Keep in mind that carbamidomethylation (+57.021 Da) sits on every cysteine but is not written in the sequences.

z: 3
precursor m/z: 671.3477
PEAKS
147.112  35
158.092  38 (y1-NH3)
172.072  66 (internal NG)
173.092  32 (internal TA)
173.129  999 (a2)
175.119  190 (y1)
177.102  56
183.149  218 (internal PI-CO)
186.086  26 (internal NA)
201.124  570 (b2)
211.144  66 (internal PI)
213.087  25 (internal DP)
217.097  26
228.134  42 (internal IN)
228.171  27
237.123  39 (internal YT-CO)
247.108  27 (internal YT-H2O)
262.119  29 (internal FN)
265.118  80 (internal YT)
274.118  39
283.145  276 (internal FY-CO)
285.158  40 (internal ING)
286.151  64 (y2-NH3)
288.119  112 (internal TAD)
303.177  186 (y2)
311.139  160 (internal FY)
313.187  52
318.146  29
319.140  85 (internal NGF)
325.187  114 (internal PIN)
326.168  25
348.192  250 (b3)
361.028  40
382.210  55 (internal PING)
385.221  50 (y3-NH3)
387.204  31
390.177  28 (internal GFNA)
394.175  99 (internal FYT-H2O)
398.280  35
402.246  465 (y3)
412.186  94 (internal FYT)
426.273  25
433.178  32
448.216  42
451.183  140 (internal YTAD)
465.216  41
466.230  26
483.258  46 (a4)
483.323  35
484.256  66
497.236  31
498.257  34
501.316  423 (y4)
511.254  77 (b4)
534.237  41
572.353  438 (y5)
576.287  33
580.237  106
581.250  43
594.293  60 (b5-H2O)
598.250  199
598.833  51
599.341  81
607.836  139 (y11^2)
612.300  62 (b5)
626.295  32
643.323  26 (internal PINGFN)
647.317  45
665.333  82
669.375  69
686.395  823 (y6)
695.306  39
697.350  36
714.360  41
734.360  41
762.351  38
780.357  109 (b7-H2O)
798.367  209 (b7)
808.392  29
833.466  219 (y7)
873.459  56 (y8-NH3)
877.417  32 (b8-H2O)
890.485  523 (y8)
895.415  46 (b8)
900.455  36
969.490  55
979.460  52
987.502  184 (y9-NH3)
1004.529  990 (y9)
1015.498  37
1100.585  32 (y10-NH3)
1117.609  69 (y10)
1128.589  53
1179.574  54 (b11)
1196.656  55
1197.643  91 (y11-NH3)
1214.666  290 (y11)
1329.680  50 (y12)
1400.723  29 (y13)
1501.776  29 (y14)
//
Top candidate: TVFYTADPINGFNAVVQR 99%
Chemical formula: C92H138N24O27 | Matched intensity: 83% | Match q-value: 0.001 | Measured neutral mass: 2011.021 Da | Order taken from the database: T1-V2

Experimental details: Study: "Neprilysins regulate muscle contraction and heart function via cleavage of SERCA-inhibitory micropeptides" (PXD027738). The sample was taken from Drosophila melanogaster. Conditions of this sample: material: third instar larvae; genotype: mef2-Gal4 > UAS-Nep4A::roGFP (muscle overexpression of GFP-tagged Nep4); treatment: bait: Nep4A::roGFP; extract: anti-GFP pull-down, on-bead tryptic digest. The digest was prepared with trypsin. Mass spectrometer: Q Exactive.